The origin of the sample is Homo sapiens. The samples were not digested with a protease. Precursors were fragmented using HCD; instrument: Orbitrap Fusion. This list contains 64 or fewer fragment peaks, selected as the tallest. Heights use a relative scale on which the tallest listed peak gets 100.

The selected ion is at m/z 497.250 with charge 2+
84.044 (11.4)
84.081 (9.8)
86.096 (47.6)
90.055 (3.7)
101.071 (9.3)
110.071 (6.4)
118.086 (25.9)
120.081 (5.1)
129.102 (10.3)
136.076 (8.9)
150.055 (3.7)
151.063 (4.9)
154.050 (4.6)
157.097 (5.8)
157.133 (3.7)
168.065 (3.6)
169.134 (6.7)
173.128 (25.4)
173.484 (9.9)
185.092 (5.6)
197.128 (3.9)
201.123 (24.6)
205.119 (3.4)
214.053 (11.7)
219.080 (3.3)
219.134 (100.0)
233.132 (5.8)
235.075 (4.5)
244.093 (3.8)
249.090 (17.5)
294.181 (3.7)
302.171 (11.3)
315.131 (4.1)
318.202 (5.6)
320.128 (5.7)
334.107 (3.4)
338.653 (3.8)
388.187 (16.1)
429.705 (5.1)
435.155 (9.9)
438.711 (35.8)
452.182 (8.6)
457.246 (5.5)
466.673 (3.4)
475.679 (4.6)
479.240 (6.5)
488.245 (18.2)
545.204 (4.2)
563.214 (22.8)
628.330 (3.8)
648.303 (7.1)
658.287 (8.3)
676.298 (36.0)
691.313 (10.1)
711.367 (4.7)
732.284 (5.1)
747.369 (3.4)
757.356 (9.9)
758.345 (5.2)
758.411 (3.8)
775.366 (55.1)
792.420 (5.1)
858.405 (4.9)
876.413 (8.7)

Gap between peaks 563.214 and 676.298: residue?
The two peaks differ by 113.084; this matches leucine or isoleucine (L/I), residue mass 113.084.

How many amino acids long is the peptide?
It has 9 residues.

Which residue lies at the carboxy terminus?
Valine, symbol V.

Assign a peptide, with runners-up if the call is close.
TM(+15.99)ADQIVTV (prob. 0.99)

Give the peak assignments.
immonium Q-17 = 84.044, immonium L/I = 86.096, immonium Q = 101.071, y1 = 118.086, b2-64 = 185.092, y2-18 = 201.123, int. M(+15.99)A = 219.080, y2 = 219.134, int. DQ = 244.093, b2 = 249.090, int. ADQ = 315.131, y3 = 318.202, b3 = 320.128, int. M(+15.99)AD = 334.107, b4 = 435.155, precursor-18^2 = 488.245, b5-18 = 545.204, b5 = 563.214, a6 = 648.303, b6-18 = 658.287, b6 = 676.298, b7-64 = 711.367, a7 = 747.369, b7-18 = 757.356, b7-17 = 758.345, b7 = 775.366, b8-18 = 858.405, b8 = 876.413

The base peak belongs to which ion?
The peak at m/z 219.134 is assigned to y2, which represents the last 2 residues (TV), charge 1+.

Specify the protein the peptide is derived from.
Syntaxin-binding protein 3 (STXBP3, O00186), residues 176 to 184.